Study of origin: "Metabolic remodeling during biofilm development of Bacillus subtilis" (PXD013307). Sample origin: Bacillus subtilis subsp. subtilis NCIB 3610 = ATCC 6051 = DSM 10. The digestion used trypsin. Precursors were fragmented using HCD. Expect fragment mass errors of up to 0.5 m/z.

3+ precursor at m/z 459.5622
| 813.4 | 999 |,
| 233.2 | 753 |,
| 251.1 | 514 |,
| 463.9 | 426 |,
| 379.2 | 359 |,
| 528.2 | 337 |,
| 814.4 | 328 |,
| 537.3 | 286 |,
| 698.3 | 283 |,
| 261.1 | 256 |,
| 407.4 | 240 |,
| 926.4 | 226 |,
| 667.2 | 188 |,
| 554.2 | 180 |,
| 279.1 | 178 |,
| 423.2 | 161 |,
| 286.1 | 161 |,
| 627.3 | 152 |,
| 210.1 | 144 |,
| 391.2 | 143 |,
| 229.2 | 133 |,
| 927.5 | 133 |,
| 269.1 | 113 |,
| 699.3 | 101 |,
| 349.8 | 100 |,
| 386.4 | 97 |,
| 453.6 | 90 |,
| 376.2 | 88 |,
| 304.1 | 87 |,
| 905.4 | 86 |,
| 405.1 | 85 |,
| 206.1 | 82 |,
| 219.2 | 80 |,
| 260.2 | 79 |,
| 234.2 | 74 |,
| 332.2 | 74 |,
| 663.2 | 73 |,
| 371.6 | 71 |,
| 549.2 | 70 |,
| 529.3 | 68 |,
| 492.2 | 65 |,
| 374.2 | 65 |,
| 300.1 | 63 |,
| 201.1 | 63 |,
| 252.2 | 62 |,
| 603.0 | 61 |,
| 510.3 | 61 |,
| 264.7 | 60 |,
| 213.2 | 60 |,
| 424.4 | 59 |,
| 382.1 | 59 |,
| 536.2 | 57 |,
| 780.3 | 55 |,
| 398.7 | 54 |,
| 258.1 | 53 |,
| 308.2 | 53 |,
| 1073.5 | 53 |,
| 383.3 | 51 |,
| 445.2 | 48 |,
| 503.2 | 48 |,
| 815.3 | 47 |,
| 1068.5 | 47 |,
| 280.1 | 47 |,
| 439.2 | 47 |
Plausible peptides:
1) GDMFIDAVHMLK	0.99
Formula: C61H97N15O17S2; Monoisotopic mass: 1375.6628 Da; Intensity explained: 47%; Bonds covered: 9 of 11; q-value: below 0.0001; Protein: UDP-N-acetylmuramoylalanine--D-glutamate ligase (murD, Q03522); Position in protein: 440-451; Neutral mass: 1375.665 Da
Identified fragments:
  260.2 y2
  264.7 y4(2+)
  304.1 b3
  349.8 y6(2+)
  374.2 y3-NH3
  391.2 y3
  407.4 y7(2+)
  453.6 precursor-H2O(3+)
  463.9 y8(2+)
  510.3 y4-H2O
  528.2 y4
  529.3 y4+i
  536.2 a5
  537.3 y9(2+)
  603.0 y10(2+)
  627.3 y5
  698.3 y6
  699.3 y6+i
  813.4 y7
  814.4 y7+i
  926.4 y8
  927.5 y8+i
  1073.5 y9